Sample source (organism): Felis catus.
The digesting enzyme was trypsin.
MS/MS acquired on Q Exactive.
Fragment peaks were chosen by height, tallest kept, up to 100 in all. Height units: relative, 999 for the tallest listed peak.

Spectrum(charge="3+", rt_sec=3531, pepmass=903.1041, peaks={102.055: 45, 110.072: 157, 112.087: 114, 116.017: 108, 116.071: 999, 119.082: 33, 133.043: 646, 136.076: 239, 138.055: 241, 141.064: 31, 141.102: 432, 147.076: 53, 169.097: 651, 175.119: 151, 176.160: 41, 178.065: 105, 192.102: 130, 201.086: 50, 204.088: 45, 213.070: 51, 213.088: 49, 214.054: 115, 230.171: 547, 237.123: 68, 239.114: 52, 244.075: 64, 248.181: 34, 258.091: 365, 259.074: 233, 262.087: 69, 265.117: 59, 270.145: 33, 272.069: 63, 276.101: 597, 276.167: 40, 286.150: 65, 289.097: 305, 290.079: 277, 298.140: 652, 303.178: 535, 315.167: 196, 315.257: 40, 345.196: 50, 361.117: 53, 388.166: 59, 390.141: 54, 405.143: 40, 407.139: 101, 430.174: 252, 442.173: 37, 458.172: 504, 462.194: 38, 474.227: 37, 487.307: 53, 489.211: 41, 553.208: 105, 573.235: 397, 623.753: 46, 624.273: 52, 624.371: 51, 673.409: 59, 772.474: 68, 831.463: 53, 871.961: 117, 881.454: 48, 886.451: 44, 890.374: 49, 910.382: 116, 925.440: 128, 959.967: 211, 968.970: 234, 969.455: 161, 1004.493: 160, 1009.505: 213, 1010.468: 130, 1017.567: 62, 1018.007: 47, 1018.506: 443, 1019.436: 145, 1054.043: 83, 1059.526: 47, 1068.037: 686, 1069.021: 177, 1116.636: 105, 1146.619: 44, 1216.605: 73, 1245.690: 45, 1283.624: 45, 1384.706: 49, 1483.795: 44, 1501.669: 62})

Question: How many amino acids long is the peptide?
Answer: The peptide is 22 residues long.

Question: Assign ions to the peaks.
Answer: 102.055 -> imm E, 110.072 -> imm H, 116.071 -> y1, 133.043 -> imm C(cam), 136.076 -> imm Y, 230.171 -> whole tag, 237.123 -> a2, 258.091 -> y2-H2O, 265.117 -> b2, 276.101 -> y2, 298.140 -> int PAE, 361.117 -> int AEC[+57.0215], 388.166 -> int C[+57.0215]QV, 390.141 -> int TC[+57.0215]Q, 405.143 -> y3, 407.139 -> b3-H2O, 458.172 -> y4-H2O, 489.211 -> int TC[+57.0215]QV, 553.208 -> b4, 573.235 -> y5, 673.409 -> int VEK[+229.1629]S, 959.967 -> b15-H2O²⁺, 968.970 -> b15²⁺, 1009.505 -> b16-H2O²⁺, 1018.506 -> b16²⁺, 1019.436 -> b8, 1059.526 -> b17-NH3²⁺, 1068.037 -> b17²⁺, 1216.605 -> b20²⁺

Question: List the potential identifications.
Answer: YTC[+57.0215]QVTHEGSTVEK[+229.1629]SVVPAEC[+57.0215]P
Est. probability: 99%
Not ruled out: none found

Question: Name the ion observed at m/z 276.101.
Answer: m/z 276.101 represents y2, namely the last 2 residues (CP), charge 1+.

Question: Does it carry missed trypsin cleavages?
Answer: 1, on the C-terminal side of K14.